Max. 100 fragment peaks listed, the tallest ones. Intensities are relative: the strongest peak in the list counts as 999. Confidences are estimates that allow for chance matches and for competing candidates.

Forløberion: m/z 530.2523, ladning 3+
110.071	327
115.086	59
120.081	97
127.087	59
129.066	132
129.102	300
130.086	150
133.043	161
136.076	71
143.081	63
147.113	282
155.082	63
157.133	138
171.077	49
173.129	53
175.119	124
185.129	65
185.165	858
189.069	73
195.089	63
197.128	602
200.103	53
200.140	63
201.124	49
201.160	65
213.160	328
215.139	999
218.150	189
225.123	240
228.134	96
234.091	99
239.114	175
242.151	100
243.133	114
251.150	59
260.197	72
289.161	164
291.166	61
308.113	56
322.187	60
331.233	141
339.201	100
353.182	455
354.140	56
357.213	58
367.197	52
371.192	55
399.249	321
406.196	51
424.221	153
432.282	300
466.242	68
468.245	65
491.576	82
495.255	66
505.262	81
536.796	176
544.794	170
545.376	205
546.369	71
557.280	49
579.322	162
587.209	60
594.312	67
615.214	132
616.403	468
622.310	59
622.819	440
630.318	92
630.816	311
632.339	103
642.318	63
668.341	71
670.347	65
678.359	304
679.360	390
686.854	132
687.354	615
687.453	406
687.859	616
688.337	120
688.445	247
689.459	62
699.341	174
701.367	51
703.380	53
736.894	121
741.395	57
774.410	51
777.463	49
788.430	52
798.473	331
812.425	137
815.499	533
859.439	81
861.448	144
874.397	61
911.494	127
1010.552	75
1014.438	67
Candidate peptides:
* C(+57.02)TTDHISAAGPW(+31.99)LK - 40%
* anything else - 60%
Fragment assignments:
ion	m/z
y_1 +K	147.113
y_2 +L	260.197
y_5 +GPW(+31.99)	632.339
y_6 +A	703.380
y_7 +A	774.410
y_8 +S	861.448
b_5	615.214
b_5²⁺	308.113
b_10	1014.438
y_1-H2O	129.102
y_1-NH3	130.086
a_1	133.043
a_2	234.091
H immonium	110.071

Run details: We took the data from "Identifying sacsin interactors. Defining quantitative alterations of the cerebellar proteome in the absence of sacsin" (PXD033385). Species listed for the study: Homo sapiens and Mus musculus. Conditions of this sample: strain: C57BL/6; material: cerebellum; genotype: wild type; extract: whole tissue lysate (8 M urea); method: Orbitrap Exploris 480. Peptides were produced with trypsin as the protease. Ion dissociation was performed by HCD.